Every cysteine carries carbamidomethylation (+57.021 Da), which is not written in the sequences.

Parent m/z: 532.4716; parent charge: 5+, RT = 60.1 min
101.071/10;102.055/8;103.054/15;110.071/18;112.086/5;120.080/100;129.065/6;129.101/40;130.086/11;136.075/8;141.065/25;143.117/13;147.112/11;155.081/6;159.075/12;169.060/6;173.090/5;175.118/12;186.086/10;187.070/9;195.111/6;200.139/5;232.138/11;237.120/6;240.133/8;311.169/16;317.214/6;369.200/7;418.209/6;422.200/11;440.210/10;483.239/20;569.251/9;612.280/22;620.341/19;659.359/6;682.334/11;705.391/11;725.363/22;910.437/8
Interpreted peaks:
mz,ion
175.118,y1 +R
232.138,y2 +G
369.200,y3 +H
483.239,y4 +N
612.280,y5 +E
725.363,y6 +L
910.437,y8 +GQ
418.209,y7-H2O^2+
311.169,b3-H2O
440.210,b4-H2O
569.251,b5-H2O
682.334,b6-H2O
102.055,a1
173.090,a2
141.065,TG-H2O internal
159.075,TG internal
186.086,GQ internal
200.139,AK internal
101.071,Imm-Q
110.071,Imm-H
112.086,Imm-R-NH3
120.080,Imm-F
First choice: EAKEELFNLRFQAATGQLENHGR - very likely
Elemental formula: C115H180N36O37
Theoretical neutral mass: 2657.3310 Da
Error: -3.5 ppm
Backbone bonds with an ion: 7 of 22
Observed mass: 2657.322 Da
Residues the ladder does not order: E1-T15, G16-Q17

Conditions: Material from Streptomyces coelicolor A3(2) was analysed. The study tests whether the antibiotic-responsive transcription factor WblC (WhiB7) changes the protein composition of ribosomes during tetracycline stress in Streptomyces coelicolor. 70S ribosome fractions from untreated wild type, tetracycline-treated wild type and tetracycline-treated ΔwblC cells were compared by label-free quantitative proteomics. Sample details: strain: A3(2); material: 70S ribosome fraction; genotype: wild type; treatment: untreated. Digest: trypsin. Note that the data were acquired on Q Exactive with HCD fragmentation.